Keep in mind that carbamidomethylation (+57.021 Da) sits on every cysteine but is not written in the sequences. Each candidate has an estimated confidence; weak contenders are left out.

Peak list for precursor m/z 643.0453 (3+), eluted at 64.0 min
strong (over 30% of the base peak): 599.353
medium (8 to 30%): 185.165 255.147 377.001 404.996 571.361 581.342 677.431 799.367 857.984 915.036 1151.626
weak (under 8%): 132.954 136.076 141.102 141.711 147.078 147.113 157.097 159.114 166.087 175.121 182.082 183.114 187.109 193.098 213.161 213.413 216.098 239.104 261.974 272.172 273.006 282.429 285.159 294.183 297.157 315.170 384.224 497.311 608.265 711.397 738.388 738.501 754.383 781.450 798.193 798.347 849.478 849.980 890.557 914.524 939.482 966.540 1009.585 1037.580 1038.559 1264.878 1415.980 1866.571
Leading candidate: VLDAVRGSPAANVGVKVFK
Confidence: 0.90
Chemical formula: C87H147N25O24
Mass error: +4.7 ppm
Intensity explained: 26%
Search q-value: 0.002
Order taken from the database: D3-A10, G14-V17
What each peak is: {"857.984": "y17++", "677.431": "y6", "185.165": "a2", "1151.626": "b12", "966.540": "b10", "849.980": "y17-NH3++ M+1", "1037.580": "b11", "914.524": "y18++", "890.557": "y8", "294.183": "y2", "1009.585": "a11", "849.478": "y17-NH3++", "213.161": "b2", "147.113": "y1", "285.159": "internal ANV"}

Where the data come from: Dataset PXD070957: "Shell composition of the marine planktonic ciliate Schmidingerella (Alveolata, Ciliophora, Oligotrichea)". Recorded for this sample: organism: Schmidingerella; strain: SPMC 176; material: shells; medium: artificial seawater with f/2 medium, fed Heterocapsa triquetra and Isochrysis galbana; extract: proteinase K then trypsin digest. Proteolytic enzyme: trypsin. Run on Q Exactive, fragmented with HCD.